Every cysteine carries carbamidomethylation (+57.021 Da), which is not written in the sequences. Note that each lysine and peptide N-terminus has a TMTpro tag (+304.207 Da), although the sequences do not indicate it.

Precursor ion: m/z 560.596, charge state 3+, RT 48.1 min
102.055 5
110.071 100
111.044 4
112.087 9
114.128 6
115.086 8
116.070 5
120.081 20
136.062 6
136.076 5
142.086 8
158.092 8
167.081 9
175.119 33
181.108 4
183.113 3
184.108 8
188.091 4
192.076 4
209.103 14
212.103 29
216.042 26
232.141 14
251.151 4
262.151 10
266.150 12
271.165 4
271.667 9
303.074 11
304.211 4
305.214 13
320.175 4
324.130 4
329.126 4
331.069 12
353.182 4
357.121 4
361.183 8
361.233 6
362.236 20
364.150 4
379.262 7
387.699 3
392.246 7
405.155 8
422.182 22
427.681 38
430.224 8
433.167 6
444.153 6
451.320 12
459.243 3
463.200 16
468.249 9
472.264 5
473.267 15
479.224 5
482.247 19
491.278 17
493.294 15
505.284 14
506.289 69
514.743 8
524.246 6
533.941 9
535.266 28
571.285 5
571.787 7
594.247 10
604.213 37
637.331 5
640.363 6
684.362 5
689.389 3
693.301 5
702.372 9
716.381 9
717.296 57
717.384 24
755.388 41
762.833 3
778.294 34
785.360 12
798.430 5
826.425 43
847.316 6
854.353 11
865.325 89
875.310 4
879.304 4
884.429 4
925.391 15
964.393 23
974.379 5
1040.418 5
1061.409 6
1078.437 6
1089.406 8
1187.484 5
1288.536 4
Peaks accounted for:
175.12 y_1 +R
232.14 y_2 +G
361.18 y_3 +E
604.21 y_4 +Y(+79.97)
717.30 y_5 +I
854.35 y_6 +H
427.68 y_6^2+
925.39 y_7 +A
463.20 y_7^2+
1040.42 y_8 +D
1187.48 y_9 +F
594.25 y_9^2+
1288.54 y_10 +T
392.25 b_1 +S
493.29 b_2 +T
640.36 b_3 +F
755.39 b_4 +D
826.43 b_5 +A
482.25 b_6^2+ +H
158.09 y_1-NH3
798.43 a_5
324.13 internal DAH
364.15 internal TFD
102.06 E immonium
110.07 H immonium
112.09 R-NH3 immonium
120.08 F immonium
136.08 Y immonium
216.04 Y(ph) immonium
305.21 tag ion
Call: STFDAHIY(+79.97)EGR
Estimated confidence: near certain
PTMs: phosphorylation on Y8; Molecular formula: C65[13C]7H108N17[15N]2O25P; Explained intensity: 44%; Bond coverage: 10 of 10; Source protein: Protein kinase C delta type (PRKCD, Q05655); Measured neutral mass: 1678.766 Da

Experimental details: Organism: Homo sapiens. Conditions of this sample: material: pancreatic cancer cells. The proteins underwent trypsin digestion. Instrument and fragmentation method: Orbitrap Exploris 480, HCD.